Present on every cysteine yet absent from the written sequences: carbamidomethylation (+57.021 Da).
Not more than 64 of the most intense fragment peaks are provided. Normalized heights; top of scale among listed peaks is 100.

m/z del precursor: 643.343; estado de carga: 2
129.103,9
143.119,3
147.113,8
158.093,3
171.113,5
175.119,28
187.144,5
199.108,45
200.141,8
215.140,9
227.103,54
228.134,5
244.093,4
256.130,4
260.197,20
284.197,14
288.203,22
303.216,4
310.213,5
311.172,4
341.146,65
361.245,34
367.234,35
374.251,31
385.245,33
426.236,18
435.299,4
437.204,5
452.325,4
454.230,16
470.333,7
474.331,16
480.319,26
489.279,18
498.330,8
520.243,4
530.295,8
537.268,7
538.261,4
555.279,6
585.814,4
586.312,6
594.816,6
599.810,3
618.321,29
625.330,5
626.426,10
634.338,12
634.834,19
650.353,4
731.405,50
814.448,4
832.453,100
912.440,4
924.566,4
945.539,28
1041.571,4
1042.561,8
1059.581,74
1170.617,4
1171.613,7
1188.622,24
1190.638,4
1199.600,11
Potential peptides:
1) PENLTLEDAKR - 99%
Modified residues: none
Theoretical neutral mass: 1284.6674 Da
Source protein: Histone acetyltransferase KAT2A (KAT2A, Q92830)
Residues: 437-447
Observed mass: 1284.671 Da
Residues the ladder does not order: none
What each peak is: 175.12 [y1]; 303.22 [y2]; 374.25 [y3]; 489.28 [y4]; 618.32 [y5]; 731.41 [y6]; 832.45 [y7]; 945.54 [y8]; 1059.58 [y9]; 530.30 [y9(2+)]; 1188.62 [y10]; 594.82 [y10(2+)]; 227.10 [b2]; 341.15 [b3]; 454.23 [b4]; 555.28 [b5]; 912.44 [b8]; 158.09 [y1-NH3]; 814.45 [y7-H2O]; 1041.57 [y9-H2O]; 1042.56 [y9-NH3]; 1170.62 [y10-H2O]; 585.81 [y10-H2O(2+)]; 437.20 [b4-NH3]; 537.27 [b5-H2O]; 650.35 [b6-H2O]; 199.11 [a2]; 426.24 [a4]; 634.34 [p-H2O(2+)]; 634.83 [p-NH3(2+)]; 187.14 [internal LT-CO]; 200.14 [internal AK]; 215.14 [internal LT]; 228.13 [internal NL]; 244.09 [internal EN]

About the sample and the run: The sample is from Homo sapiens. For these spectra the fragmentation method was HCD.